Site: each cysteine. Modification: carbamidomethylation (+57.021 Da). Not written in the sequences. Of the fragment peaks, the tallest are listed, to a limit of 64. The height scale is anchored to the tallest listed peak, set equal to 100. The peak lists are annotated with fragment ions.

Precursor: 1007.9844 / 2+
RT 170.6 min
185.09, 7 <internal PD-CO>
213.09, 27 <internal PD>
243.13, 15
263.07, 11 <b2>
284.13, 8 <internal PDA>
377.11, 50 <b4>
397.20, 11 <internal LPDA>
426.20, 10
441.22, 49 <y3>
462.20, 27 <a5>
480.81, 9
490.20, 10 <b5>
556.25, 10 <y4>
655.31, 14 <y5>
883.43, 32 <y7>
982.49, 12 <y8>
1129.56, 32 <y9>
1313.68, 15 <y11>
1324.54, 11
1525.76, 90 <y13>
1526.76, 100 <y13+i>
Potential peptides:
- DM(ox)GGLPDALFVIDVDHER (confidence 99%)
Calculated mass: 2013.9466 Da
Explained intensity: 92%
Cleavages seen: 10 of 17
Source protein: Small ribosomal subunit protein uS2 (rpsB, O82850)
Precursor neutral mass: 2013.954 Da

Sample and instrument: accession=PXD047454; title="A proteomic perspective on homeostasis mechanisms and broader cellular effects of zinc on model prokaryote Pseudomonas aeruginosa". The origin of the sample is Pseudomonas aeruginosa PAO1. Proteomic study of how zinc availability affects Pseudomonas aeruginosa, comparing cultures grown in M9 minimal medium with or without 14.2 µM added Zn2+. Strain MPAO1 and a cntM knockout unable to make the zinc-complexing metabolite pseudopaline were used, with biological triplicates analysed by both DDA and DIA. The sample: material: cells; medium: M9 minimal medium; time: 16 h (mid-log phase). Digestion was done with trypsin. MS instrument: Q Exactive.